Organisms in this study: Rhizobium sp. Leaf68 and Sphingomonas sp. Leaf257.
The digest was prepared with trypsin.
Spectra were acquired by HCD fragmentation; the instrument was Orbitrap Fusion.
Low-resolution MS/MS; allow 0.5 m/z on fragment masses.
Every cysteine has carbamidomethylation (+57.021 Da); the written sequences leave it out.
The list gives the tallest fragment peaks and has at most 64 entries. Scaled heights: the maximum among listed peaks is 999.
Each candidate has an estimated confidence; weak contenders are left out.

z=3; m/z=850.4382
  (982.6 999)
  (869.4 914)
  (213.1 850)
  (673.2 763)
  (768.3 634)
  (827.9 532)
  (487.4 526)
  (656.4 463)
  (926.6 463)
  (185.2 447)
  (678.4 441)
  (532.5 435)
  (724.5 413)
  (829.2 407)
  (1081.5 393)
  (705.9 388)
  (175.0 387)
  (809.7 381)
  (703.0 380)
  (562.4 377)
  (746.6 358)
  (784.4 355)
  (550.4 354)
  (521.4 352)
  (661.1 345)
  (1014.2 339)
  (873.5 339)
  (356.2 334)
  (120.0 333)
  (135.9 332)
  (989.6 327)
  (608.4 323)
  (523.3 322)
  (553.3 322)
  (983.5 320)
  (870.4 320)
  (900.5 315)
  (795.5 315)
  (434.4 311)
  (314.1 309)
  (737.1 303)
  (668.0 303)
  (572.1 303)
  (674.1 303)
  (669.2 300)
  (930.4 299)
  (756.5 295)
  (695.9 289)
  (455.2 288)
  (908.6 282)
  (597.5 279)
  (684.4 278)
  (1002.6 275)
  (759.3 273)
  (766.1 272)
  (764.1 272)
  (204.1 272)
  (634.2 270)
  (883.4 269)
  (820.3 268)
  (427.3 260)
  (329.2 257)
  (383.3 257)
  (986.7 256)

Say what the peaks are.
175.0 (y1) | 434.4 (y4) | 521.4 (y5) | 608.4 (y6) | 768.3 (y7) | 869.4 (y8) | 982.6 (y9) | 1081.5 (y10) | 989.6 (y20++) | 756.5 (b8) | 926.6 (b10) | 678.4 (b15++) | 784.4 (b17++) | 908.6 (b10-H2O) | 870.4 (y8 iso1) | 983.5 (y9 iso1)

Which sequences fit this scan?
GGRAETLAGLSGLGDLVLTCSSTASR
Estimated confidence: 99%

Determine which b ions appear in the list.
b8, b10, b15 and b17.

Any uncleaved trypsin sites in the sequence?
1 missed: after R3.

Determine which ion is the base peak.
The peak at m/z 982.6 is the ion y9, which here means the last 9 residues (LTCSSTASR), charge 1+.

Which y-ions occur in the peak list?
y1, y4, y5, y6, y7, y8, y9, y10 and y20.